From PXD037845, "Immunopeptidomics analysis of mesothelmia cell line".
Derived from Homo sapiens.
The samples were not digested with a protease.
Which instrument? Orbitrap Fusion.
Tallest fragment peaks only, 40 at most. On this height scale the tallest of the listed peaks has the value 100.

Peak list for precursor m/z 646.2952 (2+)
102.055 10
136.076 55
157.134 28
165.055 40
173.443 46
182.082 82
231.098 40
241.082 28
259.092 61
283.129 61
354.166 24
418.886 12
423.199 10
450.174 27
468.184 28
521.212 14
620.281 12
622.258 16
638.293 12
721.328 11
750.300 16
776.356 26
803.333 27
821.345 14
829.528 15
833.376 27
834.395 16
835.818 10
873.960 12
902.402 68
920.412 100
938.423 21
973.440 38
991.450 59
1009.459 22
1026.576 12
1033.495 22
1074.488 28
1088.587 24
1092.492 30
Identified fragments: [(102.055, "a1"), (136.076, "imm(Y)"), (182.082, "y1"), (231.098, "a2"), (241.082, "b2-H2O"), (259.092, "b2"), (283.129, "y2"), (354.166, "y3"), (423.199, "int(VAHD)"), (750.300, "y7"), (776.356, "b7-H2O"), (803.333, "y8-H2O"), (821.345, "y8"), (833.376, "b8-H2O"), (902.402, "y9-H2O"), (920.412, "y9"), (938.423, "b9"), (991.450, "b10-H2O"), (1009.459, "b10"), (1033.495, "y10"), (1092.492, "b11-H2O")]
Sequence: EEIVAHDGSATY (0.99)
Formula: C55H82N14O22 | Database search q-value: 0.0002 | Organism: Homo sapiens